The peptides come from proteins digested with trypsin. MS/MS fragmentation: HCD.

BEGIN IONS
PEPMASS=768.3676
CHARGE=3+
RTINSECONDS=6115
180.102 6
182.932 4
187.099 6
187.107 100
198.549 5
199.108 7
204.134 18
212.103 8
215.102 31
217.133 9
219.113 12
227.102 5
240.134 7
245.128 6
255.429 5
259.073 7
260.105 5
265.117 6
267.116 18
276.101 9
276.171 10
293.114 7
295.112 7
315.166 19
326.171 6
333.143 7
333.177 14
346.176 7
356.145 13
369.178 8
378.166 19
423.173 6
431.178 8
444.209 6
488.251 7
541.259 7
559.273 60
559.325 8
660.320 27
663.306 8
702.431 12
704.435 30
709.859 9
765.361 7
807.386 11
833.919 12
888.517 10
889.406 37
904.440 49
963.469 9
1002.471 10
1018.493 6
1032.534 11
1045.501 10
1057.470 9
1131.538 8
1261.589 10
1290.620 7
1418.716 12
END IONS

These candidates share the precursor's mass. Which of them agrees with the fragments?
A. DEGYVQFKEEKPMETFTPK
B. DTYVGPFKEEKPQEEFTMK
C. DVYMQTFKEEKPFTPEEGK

Result: C, DVYMQTFKEEKPFTPEEGK. b and y ions matched in the spectrum: 0 for A, 1 for B and 14 for C.

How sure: near certain
Peaks accounted for: a2 (187.107); internal-TP (199.108); y2 (204.134); b2 (215.102); internal-PF-CO (217.133); internal-PE (227.102); internal-PF (245.128); internal-MQ (260.105); internal-YM-CO (267.116); internal-FK (276.171); internal-YM (295.112); y3-H2O (315.166); y3 (333.177); internal-PFT (346.176); internal-PEE (356.145); b3 (378.166); y4-H2O (444.209); y5-H2O (541.259); y5 (559.273); y6 (660.320); y12^2 (709.859); y7 (807.386); y14^2 (833.919); y8 (904.440); y16^2 (963.469); y9 (1032.534); y11 (1290.620); y12 (1418.716)